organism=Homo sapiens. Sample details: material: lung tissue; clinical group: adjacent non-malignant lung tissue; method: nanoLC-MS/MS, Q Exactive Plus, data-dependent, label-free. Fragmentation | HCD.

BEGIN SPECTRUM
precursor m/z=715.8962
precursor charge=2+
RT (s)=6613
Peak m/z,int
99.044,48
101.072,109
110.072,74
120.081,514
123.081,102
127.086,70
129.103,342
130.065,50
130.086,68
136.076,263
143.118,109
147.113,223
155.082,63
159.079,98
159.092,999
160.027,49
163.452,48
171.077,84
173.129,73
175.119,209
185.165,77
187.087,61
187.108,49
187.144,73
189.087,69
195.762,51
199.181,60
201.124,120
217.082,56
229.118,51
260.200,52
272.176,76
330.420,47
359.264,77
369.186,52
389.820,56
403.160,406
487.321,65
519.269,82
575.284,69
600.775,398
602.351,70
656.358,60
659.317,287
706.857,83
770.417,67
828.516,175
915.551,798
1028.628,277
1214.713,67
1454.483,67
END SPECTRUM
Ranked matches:
1) TDWLSLLDQVIK - secure, 99%
Formula: C66H107N15O20; Error: -2.7 ppm; Share of listed intensity explained: 54%; Bond coverage: 9 of 11; Protein's organism: Homo sapiens; Residues the ladder does not order: T1-D2
Peaks accounted for: y1 147.113 | y2 260.200 | y3 359.264 | y4 487.321 | y5 602.351 | y7 828.516 | y8 915.551 | y9 1028.628 | y10 1214.713 | b2 217.082 | b3 403.160 | y1-18 129.103 | y1-17 130.086 | a2 189.087 | internal LS-28 173.129 | internal LS 201.124 | internal LD 229.118 | immonium Q 101.072 | immonium W 159.092